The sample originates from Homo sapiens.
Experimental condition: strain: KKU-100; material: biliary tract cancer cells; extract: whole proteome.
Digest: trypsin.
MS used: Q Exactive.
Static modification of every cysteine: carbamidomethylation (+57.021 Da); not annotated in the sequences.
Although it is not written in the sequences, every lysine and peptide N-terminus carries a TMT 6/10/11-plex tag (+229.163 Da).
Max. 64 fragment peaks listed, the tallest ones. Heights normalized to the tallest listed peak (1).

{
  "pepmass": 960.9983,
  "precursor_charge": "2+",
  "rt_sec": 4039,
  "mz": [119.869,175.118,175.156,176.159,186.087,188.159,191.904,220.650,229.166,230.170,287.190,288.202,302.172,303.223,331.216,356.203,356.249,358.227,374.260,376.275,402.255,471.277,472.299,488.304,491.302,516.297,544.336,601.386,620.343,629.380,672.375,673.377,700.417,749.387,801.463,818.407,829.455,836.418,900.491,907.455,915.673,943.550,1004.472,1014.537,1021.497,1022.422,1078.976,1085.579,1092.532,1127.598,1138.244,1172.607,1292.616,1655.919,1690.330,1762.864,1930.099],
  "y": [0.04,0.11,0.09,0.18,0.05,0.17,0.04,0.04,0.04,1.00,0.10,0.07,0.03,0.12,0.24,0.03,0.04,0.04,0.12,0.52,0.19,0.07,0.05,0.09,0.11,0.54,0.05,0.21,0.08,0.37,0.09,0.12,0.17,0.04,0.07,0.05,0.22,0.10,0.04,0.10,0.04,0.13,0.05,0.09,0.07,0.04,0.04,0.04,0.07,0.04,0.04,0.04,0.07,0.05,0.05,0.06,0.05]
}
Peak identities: 186.087 -> int. AN, 230.170 -> intact tag, 303.223 -> a1, 331.216 -> b1, 374.260 -> a2, 376.275 -> y1, 402.255 -> b2, 488.304 -> a3, 491.302 -> y2, 516.297 -> b3, 601.386 -> a4, 620.343 -> y3, 629.380 -> b4, 700.417 -> b5, 749.387 -> y4, 801.463 -> a6, 818.407 -> y5-H2O, 829.455 -> b6, 836.418 -> y5, 900.491 -> b7, 907.455 -> y6, 1004.472 -> y7-NH3, 1014.537 -> b8, 1021.497 -> y7, 1085.579 -> b9, 1092.532 -> y8, 1172.607 -> b10, 1292.616 -> y10
Top hit: TANLAEANASEEDK
Confidence: 0.99
Molecular formula: C74[13C]8H135N19[15N]2O31
Theoretical neutral mass: 1919.9842 Da
Cleavages seen: 13 of 13
Species: Homo sapiens
Measured neutral mass: 1919.982 Da